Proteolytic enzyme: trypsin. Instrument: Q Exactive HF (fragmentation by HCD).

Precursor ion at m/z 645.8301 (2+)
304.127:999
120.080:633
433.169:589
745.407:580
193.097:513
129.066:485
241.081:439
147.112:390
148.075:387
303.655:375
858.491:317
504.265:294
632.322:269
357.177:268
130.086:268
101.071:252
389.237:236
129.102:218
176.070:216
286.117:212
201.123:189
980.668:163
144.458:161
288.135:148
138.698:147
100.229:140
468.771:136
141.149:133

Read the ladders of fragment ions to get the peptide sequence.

Charge 2+ and m/z 645.8301 put the neutral mass of the precursor at 1289.646 Da.

y-ion series, C-terminus onward, starting at 19.018 (water plus a proton):
y1 147.112: +128.094 = K
y3 389.237: +242.125 = perhaps E + L/I, or K + N (order unknown)
y4 504.265: +115.028 = D
y5 632.322: +128.057 = Q
y6 745.407: +113.085 = L/I
y7 858.491: +113.084 = L/I
Final y -> MH+: 432.16 = a gap, left open

The b-ion series, read from the N-terminus, with a start of 1.007 (one proton):
b1 176.070: +175.063 = F with the terminal +27.99
b2 304.127: +128.057 = Q
b3 433.169: +129.042 = E

What the steps support is [Formyl]-FQELLQD{242.125}K; they leave the rest open. L stands for leucine or isoleucine, which have the same mass.

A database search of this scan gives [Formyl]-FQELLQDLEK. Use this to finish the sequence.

- LE: calculated 242.127, observed 242.125
Peptide mass: 1289.650 Da (calculated).

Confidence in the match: 90%
Explained peaks: b2 at 304.13; imm(F) at 120.08; b3 at 433.17; y6 at 745.41; y1 at 147.11; a1 at 148.08; y7 at 858.49; y4 at 504.27; y5 at 632.32; internal LQD at 357.18; y1-NH3 at 130.09; imm(Q) at 101.07; y3 at 389.24; y1-H2O at 129.10; b1 at 176.07; b2-H2O at 286.12